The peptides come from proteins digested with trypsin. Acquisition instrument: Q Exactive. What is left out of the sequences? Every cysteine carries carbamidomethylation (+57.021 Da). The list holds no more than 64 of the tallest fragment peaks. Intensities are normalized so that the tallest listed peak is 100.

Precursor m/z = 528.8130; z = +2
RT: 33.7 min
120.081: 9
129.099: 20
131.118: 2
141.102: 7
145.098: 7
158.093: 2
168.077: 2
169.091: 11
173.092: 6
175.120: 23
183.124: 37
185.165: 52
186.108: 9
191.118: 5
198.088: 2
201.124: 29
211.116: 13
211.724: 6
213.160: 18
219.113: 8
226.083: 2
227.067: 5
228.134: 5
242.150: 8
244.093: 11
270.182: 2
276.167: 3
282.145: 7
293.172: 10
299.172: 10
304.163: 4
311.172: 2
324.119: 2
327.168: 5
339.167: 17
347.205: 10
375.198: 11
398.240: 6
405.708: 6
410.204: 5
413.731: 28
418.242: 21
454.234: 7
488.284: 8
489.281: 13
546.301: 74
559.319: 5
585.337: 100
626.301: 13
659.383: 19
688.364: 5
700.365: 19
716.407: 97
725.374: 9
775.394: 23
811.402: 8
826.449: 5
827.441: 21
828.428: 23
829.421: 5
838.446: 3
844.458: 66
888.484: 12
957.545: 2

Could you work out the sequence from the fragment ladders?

Precursor m/z 528.8130, charge 2+, neutral mass 1055.611 Da.

y series | from C-terminus | start H2O + H+ (19.018):
y1 175.120: +156.102 = R
y2 276.167: +101.047 = T
y3 347.205: +71.038 = A
y4 418.242: +71.037 = A
y5 489.281: +71.039 = A
y6 546.301: +57.020 = G
y7 659.383: +113.082 = L/I
y8 716.407: +57.024 = G
y9 844.458: +128.051 = Q
y10 957.545: +113.087 = L/I
The last y ion falls 99.07 short of MH+, which corresponds to V

b series, read from the N-terminus, starting from a proton (1.007):
b2 213.160: +212.153 = a gap (could be L/I + V, in either order)
b4 398.240: +185.080 = a gap (could be A + N, or G + Q, in either order)

The sequence assigned to this spectrum is VLQGLGAAATR, and its computed mass is 1055.609 Da. The ladders do not distinguish L from I.

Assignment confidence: secure
Assignments:
175.120 → y(1) +R
276.167 → y(2) +T
347.205 → y(3) +A
418.242 → y(4) +A
489.281 → y(5) +A
546.301 → y(6) +G
659.383 → y(7) +L
716.407 → y(8) +G
844.458 → y(9) +Q
957.545 → y(10) +L
213.160 → b(2) +VL
398.240 → b(4) +QG
158.093 → y(1)-17
826.449 → y(9)-18
827.441 → y(9)-17
413.731 → y(9)-18^2+
185.165 → a(2)
145.098 → AT-28 internal
173.092 → AT internal
228.134 → GLG internal
242.150 → LQ internal
299.172 → LQG internal
Apparently also in the isolation window: EVQDPLAER, 2+, precursor 528.77. Ions: y(2) 304.163, y(3) 375.198, y(4) 488.284, y(5) 585.337, y(6) 700.365